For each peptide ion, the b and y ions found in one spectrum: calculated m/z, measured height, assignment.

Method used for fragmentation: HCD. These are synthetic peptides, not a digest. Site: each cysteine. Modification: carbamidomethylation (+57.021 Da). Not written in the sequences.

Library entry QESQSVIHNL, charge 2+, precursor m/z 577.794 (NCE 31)
132.102 : 0.02 = y1 / 246.145 : 0.18 = y2 / 258.108 : 0.25 = b2 / 345.140 : 0.14 = b3 / 383.204 : 1.00 = y3
496.288 : 0.41 = y4 / 512.246 : 0.17 = b9++ / 595.356 : 0.17 = y5 / 682.388 : 0.45 = y6 / 810.447 : 0.06 = y7
897.479 : 0.39 = y8 / 1026.521 : 0.07 = y9

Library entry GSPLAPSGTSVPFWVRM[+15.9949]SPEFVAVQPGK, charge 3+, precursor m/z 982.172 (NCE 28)
147.113 : 0.06 = y1 / 204.134 : 0.10 = y2 / 242.114 : 0.16 = b3 / 301.187 : 1.00 = y3 / 355.198 : 0.27 = b4
426.235 : 0.47 = b5 / 429.246 : 0.15 = y4 / 523.287 : 0.02 = b6 / 528.314 : 0.06 = y5 / 599.351 : 0.13 = y6
845.488 : 0.02 = y8 / 873.953 : 0.02 = y15++ / 996.014 : 0.22 = y17++ / 1045.548 : 0.02 = y18++ / 1071.583 : 0.04 = y10
1089.064 : 0.06 = y19++ / 1168.099 : 0.05 = y21++ / 1211.615 : 0.06 = y22++ / 1260.141 : 0.62 = y23++ / 1295.660 : 0.09 = y24++
1399.702 : 0.02 = b27++

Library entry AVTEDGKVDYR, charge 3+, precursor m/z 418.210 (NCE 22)
171.113 : 0.14 = b2 / 175.119 : 0.02 = y1 / 338.182 : 0.25 = y2 / 369.201 : 0.05 = y6++ / 426.714 : 0.18 = y7++
491.235 : 0.09 = y8++ / 541.759 : 1.00 = y9++ / 552.278 : 0.04 = y4 / 591.293 : 0.06 = y10++ / 737.394 : 0.04 = y6
852.421 : 0.08 = y7

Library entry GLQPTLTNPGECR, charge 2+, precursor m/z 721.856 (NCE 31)
171.113 : 0.17 = b2 / 175.119 : 0.01 = y1 / 299.171 : 0.11 = b3 / 335.150 : 0.06 = y2 / 366.658 : 0.01 = y6++
396.224 : 0.01 = b4 / 464.192 : 0.01 = y3 / 473.724 : 0.01 = y8++ / 497.272 : 0.01 = b5 / 521.214 : 0.02 = y4
572.774 : 0.26 = y10++ / 610.356 : 0.01 = b6 / 618.266 : 0.37 = y5 / 711.404 : 0.01 = b7 / 732.309 : 0.17 = y6
825.446 : 0.01 = b8 / 833.357 : 0.31 = y7 / 946.441 : 0.14 = y8 / 1047.489 : 0.10 = y9 / 1144.542 : 1.00 = y10
1272.600 : 0.01 = y11

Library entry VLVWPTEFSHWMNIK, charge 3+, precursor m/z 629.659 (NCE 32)
147.113 : 0.16 = y1 / 213.160 : 0.74 = b2 / 260.197 : 0.08 = y2 / 312.228 : 0.14 = b3 / 374.240 : 0.06 = y3
414.713 : 0.01 = y6++ / 458.229 : 0.01 = y7++ / 498.307 : 0.04 = b4 / 505.280 : 0.07 = y4 / 531.763 : 0.02 = y8++
596.284 : 0.06 = y9++ / 646.808 : 0.14 = y10++ / 691.360 : 0.09 = y5 / 695.335 : 1.00 = y11++ / 788.374 : 0.26 = y12++
828.419 : 0.06 = y6 / 837.909 : 0.03 = y13++ / 915.451 : 0.10 = y7 / 1062.519 : 0.08 = y8 / 1191.562 : 0.05 = y9
1292.609 : 0.08 = y10 / 1389.662 : 0.14 = y11

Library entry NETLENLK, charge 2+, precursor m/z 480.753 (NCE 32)
147.113 : 0.19 = y1 / 244.093 : 0.43 = b2 / 260.197 : 0.16 = y2 / 308.687 : 0.04 = y5++ / 345.140 : 0.06 = b3
374.240 : 0.37 = y3 / 458.225 : 0.11 = b4 / 503.282 : 0.56 = y4 / 616.366 : 0.61 = y5 / 717.414 : 1.00 = y6
846.457 : 0.10 = y7

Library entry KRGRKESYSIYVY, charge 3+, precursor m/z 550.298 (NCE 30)
182.081 : 0.35 = y1 / 281.150 : 0.09 = y2 / 285.203 : 0.01 = b2 / 313.714 : 0.01 = b5++ / 378.235 : 0.01 = b6++
444.213 : 0.01 = y3 / 498.326 : 0.01 = b4 / 503.283 : 0.01 = b8++ / 546.799 : 0.02 = b9++ / 603.341 : 0.29 = b10++
684.873 : 1.00 = b11++ / 734.407 : 0.49 = b12++

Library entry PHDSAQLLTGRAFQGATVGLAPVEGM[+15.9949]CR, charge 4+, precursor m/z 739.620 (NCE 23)
175.119 : 0.01 = y1 / 235.119 : 0.02 = b2 / 335.150 : 0.01 = y2 / 350.146 : 0.01 = b3 / 375.182 : 0.01 = b7++
384.162 : 0.01 = y6++ / 431.725 : 0.01 = b8++ / 432.689 : 0.57 = y7++ / 468.207 : 0.12 = y8++ / 482.185 : 0.01 = y3
482.248 : 0.01 = b9++ / 508.215 : 0.01 = b5 / 524.749 : 0.01 = y9++ / 527.271 : 0.02 = b15+++ / 539.206 : 0.08 = y4
550.950 : 0.02 = b16+++ / 553.260 : 0.01 = y10++ / 584.632 : 0.09 = b17+++ / 588.810 : 0.01 = b11++ / 617.655 : 0.02 = b18+++
624.328 : 0.01 = b12++ / 636.274 : 0.01 = b6 / 636.662 : 0.21 = b19+++ / 668.249 : 0.12 = y5 / 674.357 : 0.03 = b20+++
697.862 : 0.04 = b13++ / 698.036 : 0.02 = b21+++ / 730.387 : 0.01 = b22+++ / 736.374 : 0.01 = y21+++ / 749.358 : 0.04 = b7
761.892 : 0.09 = b14++ / 767.317 : 0.04 = y6 / 790.402 : 0.06 = b15++ / 825.921 : 0.18 = b16++ / 862.442 : 0.02 = b8
864.370 : 1.00 = y7 / 876.445 : 0.24 = b17++ / 925.979 : 0.09 = b18++ / 935.407 : 0.12 = y8 / 953.473 : 0.01 = y27+++
954.490 : 0.78 = b19++ / 963.489 : 0.01 = b9 / 968.480 : 0.01 = y18++ / 1011.032 : 0.17 = b20++ / 1046.550 : 0.28 = b21++
1048.491 : 0.03 = y9 / 1105.513 : 0.07 = y10 / 1204.581 : 0.01 = y11

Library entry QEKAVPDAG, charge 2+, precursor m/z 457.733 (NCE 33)
147.076 : 1.00 = y2 / 258.108 : 0.16 = b2 / 359.156 : 0.44 = y4 / 457.241 : 0.65 = b4 / 556.309 : 0.32 = b5
657.357 : 0.10 = y7 / 786.399 : 0.10 = y8

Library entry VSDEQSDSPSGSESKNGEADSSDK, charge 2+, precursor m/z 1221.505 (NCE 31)
262.140 : 0.32 = y2 / 349.172 : 0.25 = y3 / 431.177 : 0.20 = b4 / 436.204 : 1.00 = y4 / 551.231 : 0.28 = y5
559.236 : 0.17 = b5 / 622.268 : 0.51 = y6 / 797.845 : 0.15 = y16++ / 808.332 : 0.28 = y8 / 841.361 : 0.27 = y17++
922.375 : 0.24 = y9 / 1070.941 : 0.30 = y21++ / 1128.455 : 0.21 = y22++ / 1137.502 : 0.33 = y11 / 1594.683 : 0.55 = y16

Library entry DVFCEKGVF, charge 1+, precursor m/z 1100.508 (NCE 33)
166.086 : 0.03 = y1 / 215.103 : 0.76 = b2 / 265.155 : 0.03 = y2 / 362.171 : 0.77 = b3 / 450.271 : 0.89 = y4
522.202 : 0.29 = b4 / 579.314 : 0.16 = y5 / 651.244 : 0.21 = b5 / 739.344 : 0.16 = y6 / 779.339 : 0.10 = b6
836.361 : 1.00 = b7 / 886.413 : 0.09 = y7 / 935.429 : 0.36 = b8 / 985.481 : 0.02 = y8